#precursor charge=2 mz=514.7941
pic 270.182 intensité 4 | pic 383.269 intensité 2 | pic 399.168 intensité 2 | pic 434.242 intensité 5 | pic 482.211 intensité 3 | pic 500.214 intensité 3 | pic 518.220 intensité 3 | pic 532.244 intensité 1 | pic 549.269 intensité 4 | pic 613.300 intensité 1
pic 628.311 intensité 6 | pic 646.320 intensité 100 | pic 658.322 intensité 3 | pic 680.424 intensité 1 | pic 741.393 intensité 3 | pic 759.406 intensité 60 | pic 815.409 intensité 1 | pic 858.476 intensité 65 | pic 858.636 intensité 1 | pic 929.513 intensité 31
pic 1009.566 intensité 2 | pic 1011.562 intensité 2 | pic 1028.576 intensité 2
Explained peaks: 270.182 (b3), 383.269 (b4), 399.168 (int PDW), 434.242 (y3), 500.214 (int PDWT), 532.244 (y4-NH3), 549.269 (y4), 628.311 (y5-H2O), 646.320 (y5), 741.393 (y6-H2O), 759.406 (y6), 858.476 (y7), 929.513 (y8), 1028.576 (precursor)
Match: VAVLPDWTK
Confidence: 0.99
Modifications: none
Chemical formula: C49H77N11O13
Calculated monoisotopic mass: 1027.5702 Da
Error: +3.3 ppm
Share of listed intensity explained: 95%
Backbone bonds with an ion: 6 of 8
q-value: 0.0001
Measured neutral mass: 1027.574 Da

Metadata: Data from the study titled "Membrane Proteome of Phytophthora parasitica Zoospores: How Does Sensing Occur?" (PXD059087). Material from Phytophthora nicotianae was analysed. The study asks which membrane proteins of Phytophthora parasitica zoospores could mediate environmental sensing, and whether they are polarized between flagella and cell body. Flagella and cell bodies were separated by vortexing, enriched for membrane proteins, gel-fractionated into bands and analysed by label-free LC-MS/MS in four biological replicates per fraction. Recorded for this sample: material: zoospore flagella membrane fraction; time: zoospore stage; medium: V8 liquid medium, then 2% water agar for 7 days, zoospores released in water; extract: membrane-enriched (Mem-PER), SDS-PAGE gel band in-gel tryptic digest. Protease for the digest: trypsin. Mass spectrometer used: timsTOF Pro.